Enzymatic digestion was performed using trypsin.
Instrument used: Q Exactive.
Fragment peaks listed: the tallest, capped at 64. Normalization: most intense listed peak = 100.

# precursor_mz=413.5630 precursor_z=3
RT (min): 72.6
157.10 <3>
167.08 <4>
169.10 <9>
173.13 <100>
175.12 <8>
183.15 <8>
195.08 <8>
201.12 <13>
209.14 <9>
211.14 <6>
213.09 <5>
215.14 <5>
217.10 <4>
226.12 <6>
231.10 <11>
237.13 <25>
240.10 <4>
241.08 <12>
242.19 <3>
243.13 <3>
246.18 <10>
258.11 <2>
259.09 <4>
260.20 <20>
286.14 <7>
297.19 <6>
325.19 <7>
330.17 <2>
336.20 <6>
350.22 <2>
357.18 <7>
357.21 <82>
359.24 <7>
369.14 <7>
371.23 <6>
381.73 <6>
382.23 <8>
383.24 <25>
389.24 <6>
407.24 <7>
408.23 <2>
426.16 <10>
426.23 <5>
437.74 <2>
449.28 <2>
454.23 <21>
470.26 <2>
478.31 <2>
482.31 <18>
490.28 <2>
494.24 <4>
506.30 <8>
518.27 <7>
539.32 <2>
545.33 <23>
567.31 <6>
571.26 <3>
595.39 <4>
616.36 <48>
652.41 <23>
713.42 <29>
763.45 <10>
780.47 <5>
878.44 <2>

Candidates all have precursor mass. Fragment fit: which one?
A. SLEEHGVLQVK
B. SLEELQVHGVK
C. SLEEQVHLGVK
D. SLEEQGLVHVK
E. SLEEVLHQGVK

D = SLEEQGLVHVK. Series b and y, matched ions: 4 for A, 4 for B, 5 for C, 8 for D and 4 for E.

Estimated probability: 99%
Fragment ions:
- a2, 173.13
- b2, 201.12
- y2, 246.18
- b3, 330.17
- internal VHV, 336.20
- internal LVH, 350.22
- y7-NH3++, 382.23
- y3, 383.24
- internal GLVH, 407.24
- internal LVHV, 449.28
- y4, 482.31
- y10-H2O++, 567.31
- y5, 595.39
- y6, 652.41
- y7-NH3, 763.45
- y7, 780.47
Probable co-eluting peptide: LPAGVEIK [z=2] - b2 211.14, y2 260.20, y3 389.24, y5 545.33, y6 616.36, y7 713.42